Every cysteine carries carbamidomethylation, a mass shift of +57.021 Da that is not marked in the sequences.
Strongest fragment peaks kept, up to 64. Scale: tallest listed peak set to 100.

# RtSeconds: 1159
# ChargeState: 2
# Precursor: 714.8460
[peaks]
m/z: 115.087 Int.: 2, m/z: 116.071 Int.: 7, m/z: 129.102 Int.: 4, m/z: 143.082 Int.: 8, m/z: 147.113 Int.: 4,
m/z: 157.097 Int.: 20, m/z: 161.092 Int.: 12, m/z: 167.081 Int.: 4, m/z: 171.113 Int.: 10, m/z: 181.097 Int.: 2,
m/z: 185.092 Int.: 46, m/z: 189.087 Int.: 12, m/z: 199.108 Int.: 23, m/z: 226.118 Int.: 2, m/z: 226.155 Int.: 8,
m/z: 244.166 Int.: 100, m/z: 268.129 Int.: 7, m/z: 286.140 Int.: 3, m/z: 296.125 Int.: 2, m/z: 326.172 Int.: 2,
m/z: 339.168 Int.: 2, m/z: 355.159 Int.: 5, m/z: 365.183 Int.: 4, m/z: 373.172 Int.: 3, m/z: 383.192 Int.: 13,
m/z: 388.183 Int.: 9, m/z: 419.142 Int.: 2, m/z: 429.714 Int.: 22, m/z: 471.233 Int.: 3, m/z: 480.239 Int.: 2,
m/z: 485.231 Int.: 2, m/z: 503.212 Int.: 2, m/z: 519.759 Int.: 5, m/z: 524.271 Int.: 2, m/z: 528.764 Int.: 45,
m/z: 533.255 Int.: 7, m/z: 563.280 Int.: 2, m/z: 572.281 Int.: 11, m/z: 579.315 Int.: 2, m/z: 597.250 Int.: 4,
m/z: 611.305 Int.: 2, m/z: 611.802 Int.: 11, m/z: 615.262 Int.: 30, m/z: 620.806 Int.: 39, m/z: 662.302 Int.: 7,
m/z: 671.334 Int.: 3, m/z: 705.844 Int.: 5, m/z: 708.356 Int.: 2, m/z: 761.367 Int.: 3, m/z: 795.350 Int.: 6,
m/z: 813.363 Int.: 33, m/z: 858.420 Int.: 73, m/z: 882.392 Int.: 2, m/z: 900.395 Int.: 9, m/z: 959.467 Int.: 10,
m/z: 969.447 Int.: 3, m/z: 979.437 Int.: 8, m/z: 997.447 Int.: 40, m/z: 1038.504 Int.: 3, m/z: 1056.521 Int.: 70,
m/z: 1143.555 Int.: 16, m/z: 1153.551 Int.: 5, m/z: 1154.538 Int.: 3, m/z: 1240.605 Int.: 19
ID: STPSPTPVESSDPK
Est. probability: 0.99
Next best: none
Elemental formula: C60H97N15O25 | Calculated mass: 1427.6780 Da | Intensity explained: 81% | Cleavages seen: 11 of 13 | Neutral mass: 1427.677 Da | Stretches of unproven order: S10-D12
Peak annotations: 147.113 (y1+ +K); 244.166 (y2+ +P); 533.255 (y5+ +SSD); 662.302 (y6+ +E); 761.367 (y7+ +V); 858.420 (y8+ +P); 429.714 (y8++); 959.467 (y9+ +T); 480.239 (y9++); 1056.521 (y10+ +P); 528.764 (y10++); 1143.555 (y11+ +S); 572.281 (y11++); 1240.605 (y12+ +P); 620.806 (y12++); 671.334 (y13++ +T); 189.087 (b2+ +ST); 286.140 (b3+ +P); 373.172 (b4+ +S); 129.102 (y1-H2O+); 226.155 (y2-H2O+); 471.233 (y9-H2O++); 1038.504 (y10-H2O+); 519.759 (y10-H2O++); 563.280 (y11-H2O++); 611.802 (y12-H2O++); 268.129 (b3-H2O+); 355.159 (b4-H2O+); 161.092 (a2+); 705.844 (p-H2O++); 157.097 (int(PS-CO)); 167.081 (int(PS-H2O)); 171.113 (int(TP-CO)); 181.097 (int(TP-H2O)); 185.092 (int(PS)); 199.108 (int(TP)); 326.172 (int(PVE)); 383.192 (int(TPSP)); 419.142 (int(ESSD)); 524.271 (int(PTPVE)); 579.315 (int(PSPTPV)); 611.305 (int(PTPVES)); 615.262 (int(PVESSD))

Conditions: Sample conditions: run type: standard. Frag. method: HCD. These are synthetic peptides, not a digest.